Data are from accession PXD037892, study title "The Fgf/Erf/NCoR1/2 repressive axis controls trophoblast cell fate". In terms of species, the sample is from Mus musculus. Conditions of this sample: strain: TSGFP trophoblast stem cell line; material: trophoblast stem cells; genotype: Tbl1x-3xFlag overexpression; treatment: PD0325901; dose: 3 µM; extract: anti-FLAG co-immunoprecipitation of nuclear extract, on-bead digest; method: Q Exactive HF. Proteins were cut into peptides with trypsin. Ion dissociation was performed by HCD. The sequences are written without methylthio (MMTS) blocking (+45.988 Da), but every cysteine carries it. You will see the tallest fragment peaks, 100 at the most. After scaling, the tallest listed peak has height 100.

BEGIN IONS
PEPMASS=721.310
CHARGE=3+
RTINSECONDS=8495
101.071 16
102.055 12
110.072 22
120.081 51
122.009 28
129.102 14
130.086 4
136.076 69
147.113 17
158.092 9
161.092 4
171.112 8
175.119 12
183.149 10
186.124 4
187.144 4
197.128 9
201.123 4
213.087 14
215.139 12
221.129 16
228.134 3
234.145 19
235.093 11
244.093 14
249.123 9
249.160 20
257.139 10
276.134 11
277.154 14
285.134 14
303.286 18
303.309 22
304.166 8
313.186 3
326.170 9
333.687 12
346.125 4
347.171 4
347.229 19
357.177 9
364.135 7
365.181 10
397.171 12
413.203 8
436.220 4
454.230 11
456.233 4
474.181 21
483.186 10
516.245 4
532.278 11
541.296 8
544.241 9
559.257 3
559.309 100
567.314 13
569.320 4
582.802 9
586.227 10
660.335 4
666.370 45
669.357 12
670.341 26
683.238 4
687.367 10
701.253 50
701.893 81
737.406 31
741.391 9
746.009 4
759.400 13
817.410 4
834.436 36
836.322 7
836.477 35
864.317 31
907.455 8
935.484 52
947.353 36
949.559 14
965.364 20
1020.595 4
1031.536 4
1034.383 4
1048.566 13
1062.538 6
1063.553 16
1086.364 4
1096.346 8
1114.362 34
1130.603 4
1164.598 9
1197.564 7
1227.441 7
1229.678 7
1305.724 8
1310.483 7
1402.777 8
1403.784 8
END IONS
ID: HFDGEDYTCITFQPDLSK, 99%
Formula: C95H136N22O32S2
Theoretical neutral mass: 2160.9132 Da
Share of listed intensity explained: 59%
Bonds covered: 13 of 17
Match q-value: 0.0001
Protein: DNA topoisomerase 2-beta (Top2b, Q64511)
Protein positions: 217-234
Protein's organism: Mus musculus
Neutral mass: 2160.908 Da
Peak annotations: immonium Q at 101.07, immonium E at 102.06, immonium H at 110.07, immonium F at 120.08, y1-H2O at 129.10, y1-NH3 at 130.09, immonium Y at 136.08, y1 at 147.11, int(IT-CO) at 187.14, int(IT-H2O) at 197.13, int(LS) at 201.12, int(PD) at 213.09, int(IT) at 215.14, int(TF-CO) at 221.13, y2 at 234.15, int(TF) at 249.12, a2 at 257.14, int(FQ) at 276.13, b2 at 285.13, int(PDL) at 326.17, int(TCI-H2O) at 346.13, y3 at 347.23, int(TCI) at 364.14, int(PDLS) at 413.20, int(QPDL) at 454.23, b8-H2O++ at 474.18, b8++ at 483.19, y5-H2O at 541.30, y5 at 559.31, b5 at 586.23, y6-H2O at 669.36, y6-NH3 at 670.34, b6-H2O at 683.24, y6 at 687.37, b6 at 701.25, y7-NH3 at 817.41, y7 at 834.44, a7 at 836.32, b7 at 864.32, y8 at 935.48, b8-H2O at 947.35, b8 at 965.36, y9-NH3 at 1031.54, y9 at 1048.57, a9 at 1086.36, b9-H2O at 1096.35, b9 at 1114.36, y10 at 1197.56, b10 at 1227.44, b11-H2O at 1310.48